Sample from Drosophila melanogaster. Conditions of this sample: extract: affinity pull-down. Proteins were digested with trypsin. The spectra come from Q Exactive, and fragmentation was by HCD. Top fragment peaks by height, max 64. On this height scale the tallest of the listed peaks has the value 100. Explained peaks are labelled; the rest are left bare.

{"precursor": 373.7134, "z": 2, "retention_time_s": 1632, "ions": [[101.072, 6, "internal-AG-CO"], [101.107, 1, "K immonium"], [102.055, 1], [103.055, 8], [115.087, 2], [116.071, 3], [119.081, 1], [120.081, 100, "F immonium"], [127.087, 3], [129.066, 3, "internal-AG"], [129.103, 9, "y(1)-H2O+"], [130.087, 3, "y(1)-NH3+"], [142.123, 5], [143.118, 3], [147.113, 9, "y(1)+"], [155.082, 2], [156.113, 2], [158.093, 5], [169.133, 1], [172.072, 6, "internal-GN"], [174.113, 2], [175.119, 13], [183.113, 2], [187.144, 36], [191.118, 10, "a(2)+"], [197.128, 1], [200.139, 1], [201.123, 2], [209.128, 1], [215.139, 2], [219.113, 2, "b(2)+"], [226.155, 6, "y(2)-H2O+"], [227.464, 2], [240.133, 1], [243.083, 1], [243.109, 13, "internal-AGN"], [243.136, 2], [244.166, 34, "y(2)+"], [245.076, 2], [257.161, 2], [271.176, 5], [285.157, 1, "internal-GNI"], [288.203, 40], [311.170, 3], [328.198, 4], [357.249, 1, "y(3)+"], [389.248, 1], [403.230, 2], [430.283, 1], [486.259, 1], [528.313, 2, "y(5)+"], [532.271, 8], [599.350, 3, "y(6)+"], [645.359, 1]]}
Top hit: FAGNIPK
How sure: fairly high
Precursor error: -0.0 ppm | Matched intensity: 56% | Backbone bonds with an ion: 5 of 6 | Protein: Aspartate--tRNA ligase, cytoplasmic (AspRS, Q9XYM1) | Residues: 133-139 | Organism: Drosophila melanogaster | Residues the ladder does not order: G3-N4